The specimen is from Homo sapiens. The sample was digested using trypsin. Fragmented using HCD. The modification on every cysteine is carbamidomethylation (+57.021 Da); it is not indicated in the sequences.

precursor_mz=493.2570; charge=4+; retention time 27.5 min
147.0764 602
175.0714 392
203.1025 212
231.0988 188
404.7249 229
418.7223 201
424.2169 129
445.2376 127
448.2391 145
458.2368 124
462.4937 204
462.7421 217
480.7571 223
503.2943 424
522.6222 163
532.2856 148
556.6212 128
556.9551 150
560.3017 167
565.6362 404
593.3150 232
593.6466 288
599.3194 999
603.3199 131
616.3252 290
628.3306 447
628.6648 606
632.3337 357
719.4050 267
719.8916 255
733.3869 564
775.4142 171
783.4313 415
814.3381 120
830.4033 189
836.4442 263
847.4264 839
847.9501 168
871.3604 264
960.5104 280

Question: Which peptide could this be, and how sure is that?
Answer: SSTEQIRAHLNTEAREK
Chance of being right: 99%

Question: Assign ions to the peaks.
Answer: y15+++ = 599.3194; y7 = 847.4264; y16+++ isotope = 628.6648; a2 = 147.0764; y6 = 733.3869; y16+++ = 628.3306; y4 = 503.2943; y13++ = 783.4313; y14+++ = 565.6362; b2 = 175.0714; y5 = 632.3337; y8 = 960.5104; y12++ = 719.4050; y8++ = 480.7571; internal-TE-CO = 203.1025; y7-NH3 = 830.4033; internal-TE = 231.0988; y14++ = 847.9501; y13+++ = 522.6222; y7++ = 424.2169; internal-TEAR = 458.2368

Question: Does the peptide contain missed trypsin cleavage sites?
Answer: No cut occurred after R7 and R15, so the count is 2.

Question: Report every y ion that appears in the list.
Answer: y4, y5, y6, y7, y8, y12, y13, y14, y15 and y16.

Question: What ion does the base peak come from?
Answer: Peak at m/z 599.3194, assigned y15+++: the last 15 residues (TEQIRAHLNTEAREK), charge 3+.